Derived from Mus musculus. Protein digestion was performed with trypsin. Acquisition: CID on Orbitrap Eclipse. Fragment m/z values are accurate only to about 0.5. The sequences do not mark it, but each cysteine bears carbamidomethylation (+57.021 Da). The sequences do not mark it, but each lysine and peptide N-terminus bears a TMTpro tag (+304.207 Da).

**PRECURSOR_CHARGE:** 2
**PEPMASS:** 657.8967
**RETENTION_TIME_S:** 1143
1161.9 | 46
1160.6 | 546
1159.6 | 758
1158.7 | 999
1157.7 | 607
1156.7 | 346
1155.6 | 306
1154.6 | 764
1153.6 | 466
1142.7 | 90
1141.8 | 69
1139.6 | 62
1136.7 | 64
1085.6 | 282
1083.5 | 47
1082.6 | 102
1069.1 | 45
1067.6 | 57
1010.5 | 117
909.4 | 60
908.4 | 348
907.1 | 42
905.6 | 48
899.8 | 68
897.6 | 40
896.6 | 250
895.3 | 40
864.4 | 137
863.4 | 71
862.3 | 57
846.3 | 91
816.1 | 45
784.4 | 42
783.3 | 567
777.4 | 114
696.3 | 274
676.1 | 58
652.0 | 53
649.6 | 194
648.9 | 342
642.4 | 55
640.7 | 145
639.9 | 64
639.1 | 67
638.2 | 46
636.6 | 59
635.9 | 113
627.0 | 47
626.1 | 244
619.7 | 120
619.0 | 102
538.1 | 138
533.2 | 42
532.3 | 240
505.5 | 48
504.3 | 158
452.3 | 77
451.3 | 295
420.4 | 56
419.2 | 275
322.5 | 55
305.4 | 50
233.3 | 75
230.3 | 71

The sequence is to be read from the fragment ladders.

The 2+ precursor ion, m/z 657.8967, has neutral mass 1313.779 Da.

y series (read from the C-terminus; start 19.018, water plus a proton):
y1 451.3: +432.3 = K(+304.21)
y2 538.1: +86.8 = S
y4 696.3: +158.2 = maybe A + S, or G + T; order not shown
y5 783.3: +87.0 = S
y6 896.6: +113.3 = L/I
Mass difference, last y ion to MH+: 418.2 = N with the terminal +304.21

b-ion ladder, read starting at the N-terminus, from a single proton (1.007):
b1 419.2: +418.2 = N with the terminal +304.21
b2 532.3: +113.1 = L/I
b3 619.0: +86.7 = S
b5 777.4: +158.4 = maybe A + S, or G + T; order not shown
b6 864.4: +87.0 = S
Remainder from the last b ion to MH+ minus water: 432.4 = K(+304.21)

Together the steps give NLS[gap 158.4]SK, with each open stretch written as its mass. L is written for L/I.

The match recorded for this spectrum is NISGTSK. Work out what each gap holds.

The gap of 158.4 is GT, calculated 158.069.
Calculated mass 1313.780 Da; observed 1313.779 Da.

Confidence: almost certain, 99%
Identified fragments: y1 (451.3), y2 (538.1), y4 (696.3), y5 (783.3), y6 (896.6), b1 (419.2), b2 (532.3), b3 (619.0), b5 (777.4), b6 (864.4), b6-H2O (846.3), a2 (504.3), precursor-H2O++ (648.9), b1 isotope (420.4), y1 isotope (452.3), b2 isotope (533.2), y5 isotope (784.4), y6 isotope (897.6)